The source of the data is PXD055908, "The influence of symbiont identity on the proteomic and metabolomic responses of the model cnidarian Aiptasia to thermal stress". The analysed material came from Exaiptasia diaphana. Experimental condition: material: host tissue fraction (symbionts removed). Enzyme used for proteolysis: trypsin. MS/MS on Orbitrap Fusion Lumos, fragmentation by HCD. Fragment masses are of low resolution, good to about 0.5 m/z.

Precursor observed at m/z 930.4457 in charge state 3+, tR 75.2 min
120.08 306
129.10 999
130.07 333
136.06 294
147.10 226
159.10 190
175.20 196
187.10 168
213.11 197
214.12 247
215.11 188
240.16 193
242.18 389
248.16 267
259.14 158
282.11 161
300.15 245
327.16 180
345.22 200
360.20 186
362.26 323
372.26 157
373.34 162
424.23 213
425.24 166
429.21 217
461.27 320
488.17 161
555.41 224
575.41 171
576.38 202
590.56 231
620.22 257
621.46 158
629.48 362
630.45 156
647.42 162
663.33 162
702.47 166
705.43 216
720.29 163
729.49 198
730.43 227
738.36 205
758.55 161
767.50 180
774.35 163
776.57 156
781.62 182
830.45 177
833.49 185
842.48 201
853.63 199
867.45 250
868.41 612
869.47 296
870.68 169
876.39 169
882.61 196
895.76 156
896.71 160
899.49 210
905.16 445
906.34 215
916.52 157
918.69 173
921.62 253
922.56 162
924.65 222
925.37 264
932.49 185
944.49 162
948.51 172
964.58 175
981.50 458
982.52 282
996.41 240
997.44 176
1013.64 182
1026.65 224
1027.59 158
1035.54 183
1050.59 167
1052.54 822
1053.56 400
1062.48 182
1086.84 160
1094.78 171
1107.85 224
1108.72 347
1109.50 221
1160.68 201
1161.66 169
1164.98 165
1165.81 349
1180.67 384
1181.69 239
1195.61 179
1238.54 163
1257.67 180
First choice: [+42.0106]-TSSEKYEELEEELKALYEDVNTK
Assignment confidence: 99%
Formula: C121H189N27O48
Precursor error: -0.9 ppm
Backbone bonds with an ion: 15 of 22
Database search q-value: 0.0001
Source protein: t-SNARE coiled-coil homology domain-containing protein (A0A913X7H0)
Neutral mass: 2788.315 Da
Residues whose order the peaks leave open: T1-Y6, L9-E10
Ion assignments:
| m/z | ion |
|---|---|
| 129.10 | y1-H2O |
| 136.06 | immonium Y |
| 147.10 | y1 |
| 213.11 | b2-H2O |
| 248.16 | y2 |
| 300.15 | b3-H2O |
| 345.22 | y3-NH3 |
| 362.26 | y3 |
| 429.21 | b4-H2O |
| 461.27 | y4 |
| 576.38 | y5 |
| 647.42 | y11^2 |
| 705.43 | y6 |
| 720.29 | b6-H2O |
| 738.36 | b6 |
| 776.57 | y13^2 |
| 867.45 | b7 |
| 868.41 | y7 |
| 905.16 | b15^2 |
| 924.65 | precursor-H2O^3 |
| 981.50 | y8 |
| 982.52 | y8 iso1 |
| 996.41 | b8 |
| 997.44 | b8 iso1 |
| 1026.65 | y17^2 |
| 1035.54 | y9-NH3 |
| 1052.54 | y9 |
| 1053.56 | y9 iso1 |
| 1164.98 | b19^2 |
| 1180.67 | y10 |
| 1181.69 | y10 iso1 |
| 1238.54 | b10 |